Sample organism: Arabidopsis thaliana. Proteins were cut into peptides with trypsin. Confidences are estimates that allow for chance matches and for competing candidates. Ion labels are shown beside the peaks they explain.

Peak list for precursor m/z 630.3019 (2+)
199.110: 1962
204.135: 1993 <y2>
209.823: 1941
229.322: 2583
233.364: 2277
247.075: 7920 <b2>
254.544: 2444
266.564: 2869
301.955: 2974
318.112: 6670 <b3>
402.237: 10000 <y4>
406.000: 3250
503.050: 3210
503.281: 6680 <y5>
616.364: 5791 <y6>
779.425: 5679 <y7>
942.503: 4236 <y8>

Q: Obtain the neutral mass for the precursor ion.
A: Computed: 1258.589 Da. Method: (m/z − 1.00728) × 2.

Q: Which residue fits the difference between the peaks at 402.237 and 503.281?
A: Measured gap 101.044 versus residue mass 101.048: a match to threonine (T).

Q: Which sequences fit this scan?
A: {"MDAYYITPTGK": 0.99}

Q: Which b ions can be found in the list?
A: b2 and b3.

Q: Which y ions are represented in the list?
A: y2, y4, y5, y6, y7 and y8.

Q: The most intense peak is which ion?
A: mz=402.237; ion=y4; description=the last 4 residues (PTGK), charge 1+

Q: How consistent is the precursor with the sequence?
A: The error is -0.9 ppm relative to the theoretical m/z of 630.3025.